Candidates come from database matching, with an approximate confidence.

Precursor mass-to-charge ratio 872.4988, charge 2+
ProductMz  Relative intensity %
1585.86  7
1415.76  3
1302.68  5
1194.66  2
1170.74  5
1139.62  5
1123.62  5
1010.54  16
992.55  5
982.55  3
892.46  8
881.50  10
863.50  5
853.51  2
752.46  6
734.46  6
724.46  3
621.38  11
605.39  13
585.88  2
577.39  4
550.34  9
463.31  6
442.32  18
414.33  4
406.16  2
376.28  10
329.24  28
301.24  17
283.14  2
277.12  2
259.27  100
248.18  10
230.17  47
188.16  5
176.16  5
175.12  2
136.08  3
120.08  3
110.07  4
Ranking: {"[TMT6plex]-VIYFEEIASSK[TMT6plex]": "99%"}
Elemental formula: C76[13C]8H132N14[15N]2O23; Precursor error: -1.7 ppm; Intensity explained: 63%; Bond coverage: 10 of 10; Observed mass: 1742.983 Da; Stretches of unproven order: none
Ions assigned: 230.17: cleaved tag, 329.24: b1, 442.32: b2, 301.24: a1, 1010.54: b6, 605.39: b3, 621.38: y4, 376.28: y1, 881.50: b5, 550.34: y3, 463.31: y2, 752.46: b4, 734.46: y5, 1139.62: y8, 1302.68: y9, 863.50: y6, 1123.62: b7, 992.55: y7, 577.39: a3, 414.33: a2, 982.55: a6, 1415.76: y10, 136.08: immonium Y, 120.08: immonium F, 724.46: a4, 853.51: a5, 1194.66: b8, 406.16: FEE internal, 277.12: FE internal

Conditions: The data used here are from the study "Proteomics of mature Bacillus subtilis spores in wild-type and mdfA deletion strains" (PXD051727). Origin (species): Bacillus subtilis PY79. Digestion was done with trypsin. Source instrument: Orbitrap Fusion.